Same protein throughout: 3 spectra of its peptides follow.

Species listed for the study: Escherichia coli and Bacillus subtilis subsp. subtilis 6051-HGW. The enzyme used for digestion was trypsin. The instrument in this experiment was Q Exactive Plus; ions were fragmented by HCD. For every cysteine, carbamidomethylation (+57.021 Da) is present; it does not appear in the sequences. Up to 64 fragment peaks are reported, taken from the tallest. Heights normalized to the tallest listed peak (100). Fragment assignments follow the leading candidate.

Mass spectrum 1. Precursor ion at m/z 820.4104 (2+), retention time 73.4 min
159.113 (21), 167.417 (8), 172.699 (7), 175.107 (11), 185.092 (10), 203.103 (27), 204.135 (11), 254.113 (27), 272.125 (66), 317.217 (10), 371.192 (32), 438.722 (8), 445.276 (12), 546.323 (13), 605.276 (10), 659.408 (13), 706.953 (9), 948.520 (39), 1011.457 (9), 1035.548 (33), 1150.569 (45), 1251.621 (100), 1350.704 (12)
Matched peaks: 175.107 (a2), 185.092 (b2-18), 203.103 (b2), 204.135 (y2), 272.125 (b3-18), 317.217 (y3), 371.192 (b4-18), 445.276 (y4), 546.323 (y5), 605.276 (b6), 659.408 (y6), 948.520 (y9), 1035.548 (y10), 1150.569 (y11), 1251.621 (y12)
Candidate: TTSVTDSGTMLTQLGK (firm)

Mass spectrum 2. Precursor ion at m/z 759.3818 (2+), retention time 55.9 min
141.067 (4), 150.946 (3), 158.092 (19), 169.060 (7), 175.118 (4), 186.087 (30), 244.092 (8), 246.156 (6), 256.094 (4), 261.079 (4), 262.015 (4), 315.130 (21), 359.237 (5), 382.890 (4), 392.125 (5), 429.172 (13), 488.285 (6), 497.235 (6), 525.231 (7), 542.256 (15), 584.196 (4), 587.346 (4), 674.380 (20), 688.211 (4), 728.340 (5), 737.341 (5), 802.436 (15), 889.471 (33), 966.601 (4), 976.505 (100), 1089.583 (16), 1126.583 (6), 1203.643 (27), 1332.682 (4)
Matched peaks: 158.092 (a2), 169.060 (b2-17), 175.118 (y1), 186.087 (b2), 244.092 (int(EN)), 246.156 (y2), 315.130 (b3), 359.237 (y3), 429.172 (b4), 488.285 (y4), 525.231 (b5-17), 542.256 (b5), 587.346 (y5), 674.380 (y6), 802.436 (y7), 889.471 (y8), 976.505 (y9), 1089.583 (y10), 1203.643 (y11), 1332.682 (y12)
Candidate: NAENISSQSVEIAR (firm)

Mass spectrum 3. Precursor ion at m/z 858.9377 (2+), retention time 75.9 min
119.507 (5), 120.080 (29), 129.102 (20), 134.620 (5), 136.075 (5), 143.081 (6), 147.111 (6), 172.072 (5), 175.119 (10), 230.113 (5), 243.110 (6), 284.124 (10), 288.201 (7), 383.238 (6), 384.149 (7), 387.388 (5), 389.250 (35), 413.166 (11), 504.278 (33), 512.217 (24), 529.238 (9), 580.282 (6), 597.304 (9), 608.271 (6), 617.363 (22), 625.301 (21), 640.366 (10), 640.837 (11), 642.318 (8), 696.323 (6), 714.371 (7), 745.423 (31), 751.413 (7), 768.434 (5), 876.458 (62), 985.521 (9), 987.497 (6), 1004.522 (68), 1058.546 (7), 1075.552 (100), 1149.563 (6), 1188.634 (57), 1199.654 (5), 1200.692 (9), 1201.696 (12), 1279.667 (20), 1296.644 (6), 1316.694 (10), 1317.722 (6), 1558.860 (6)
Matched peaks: 143.081 (b2), 172.072 (int(GN)), 175.119 (y1), 230.113 (b3), 243.110 (int(NQ)), 288.201 (y2), 384.149 (b5-17), 389.250 (y3), 504.278 (y4), 512.217 (b6-17), 529.238 (b6), 617.363 (y5), 625.301 (b7-17), 642.318 (b7), 696.323 (b8-17), 745.423 (y6), 876.458 (y7), 987.497 (y8-17), 1004.522 (y8), 1058.546 (y9-17), 1075.552 (y9), 1188.634 (y10), 1316.694 (y11)
Candidate: AASGNQLAQMQLDTLR (firm)

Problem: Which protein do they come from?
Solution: Uncharacterized protein YceH (yceH, O34833, Bacillus subtilis).

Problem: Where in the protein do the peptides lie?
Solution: TTSVTDSGTMLTQLGK (74-89), AASGNQLAQMQLDTLR (191-206), NAENISSQSVEIAR (292-305).

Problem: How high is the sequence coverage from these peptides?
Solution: Of the 363 residues in the protein, the peptides cover 46, or 13%.